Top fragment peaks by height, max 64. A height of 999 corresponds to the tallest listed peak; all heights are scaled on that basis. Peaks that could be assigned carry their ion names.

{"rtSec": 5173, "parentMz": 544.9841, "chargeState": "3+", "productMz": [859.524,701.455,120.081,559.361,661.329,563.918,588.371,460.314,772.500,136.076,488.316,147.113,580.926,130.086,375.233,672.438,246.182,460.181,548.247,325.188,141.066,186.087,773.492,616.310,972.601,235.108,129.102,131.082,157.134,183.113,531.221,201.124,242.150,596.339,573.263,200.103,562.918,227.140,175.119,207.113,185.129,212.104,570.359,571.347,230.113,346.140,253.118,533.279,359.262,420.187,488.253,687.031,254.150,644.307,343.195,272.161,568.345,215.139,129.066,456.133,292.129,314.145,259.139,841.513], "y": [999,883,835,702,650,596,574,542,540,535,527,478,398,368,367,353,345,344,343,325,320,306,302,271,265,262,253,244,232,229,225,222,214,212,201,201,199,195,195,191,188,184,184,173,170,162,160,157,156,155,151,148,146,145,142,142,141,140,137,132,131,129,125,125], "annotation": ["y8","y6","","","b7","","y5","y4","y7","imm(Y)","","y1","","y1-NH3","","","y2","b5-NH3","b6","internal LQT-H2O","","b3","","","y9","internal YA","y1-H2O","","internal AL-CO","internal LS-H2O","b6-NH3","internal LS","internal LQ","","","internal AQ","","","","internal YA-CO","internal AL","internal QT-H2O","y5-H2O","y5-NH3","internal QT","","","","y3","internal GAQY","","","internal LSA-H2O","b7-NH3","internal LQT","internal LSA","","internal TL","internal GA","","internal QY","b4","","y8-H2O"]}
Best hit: GGAQYALLSALQTLVK
Certainty: 0.99
Could also be: n/a
Modified residues: none
Elemental formula: C74H125N19O22
Precursor mass error: +3.6 ppm
Explained intensity: 63%
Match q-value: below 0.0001
Residues the ladder does not order: G1-A3, Y5-A6

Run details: The digest was prepared with trypsin. Fragmentation technique: HCD.